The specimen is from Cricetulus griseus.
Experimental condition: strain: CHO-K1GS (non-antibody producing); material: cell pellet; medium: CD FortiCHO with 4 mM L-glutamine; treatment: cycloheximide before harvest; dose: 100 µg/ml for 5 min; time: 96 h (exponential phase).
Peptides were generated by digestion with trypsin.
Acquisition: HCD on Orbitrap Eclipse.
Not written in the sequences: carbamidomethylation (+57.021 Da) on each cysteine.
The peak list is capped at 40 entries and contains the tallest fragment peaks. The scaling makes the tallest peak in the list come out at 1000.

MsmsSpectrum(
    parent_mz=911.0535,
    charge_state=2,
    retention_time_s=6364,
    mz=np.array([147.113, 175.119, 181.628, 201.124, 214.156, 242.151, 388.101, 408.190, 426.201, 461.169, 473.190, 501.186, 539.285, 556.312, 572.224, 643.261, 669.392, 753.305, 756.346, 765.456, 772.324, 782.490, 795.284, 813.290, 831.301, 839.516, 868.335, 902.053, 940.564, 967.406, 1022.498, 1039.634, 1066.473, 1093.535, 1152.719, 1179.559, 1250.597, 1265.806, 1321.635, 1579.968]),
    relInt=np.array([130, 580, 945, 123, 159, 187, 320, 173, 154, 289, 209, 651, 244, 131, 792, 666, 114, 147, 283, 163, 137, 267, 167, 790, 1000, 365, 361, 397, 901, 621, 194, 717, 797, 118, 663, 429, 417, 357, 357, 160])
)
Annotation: {"y8": 839.516, "y9": 940.564, "y11": 1152.719, "y12": 1265.806, "y16": 1579.968, "b2": 242.151, "b6": 556.312, "b7": 669.392, "b8": 782.490, "b11": 1039.634, "b5-NH3": 426.201, "b6-NH3": 539.285, "b8-NH3": 765.456, "a2": 214.156, "p-H2O++": 902.053}
First choice: QLGSGLLLVTGPLALNRV
Confidence: very likely
Molecular formula: C82H145N23O23; Precursor mass error: +2.2 ppm; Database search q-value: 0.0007; Termini: one end was not made by the enzyme; Order not shown by the fragments: Q1-L2, G3-L6, P12-V18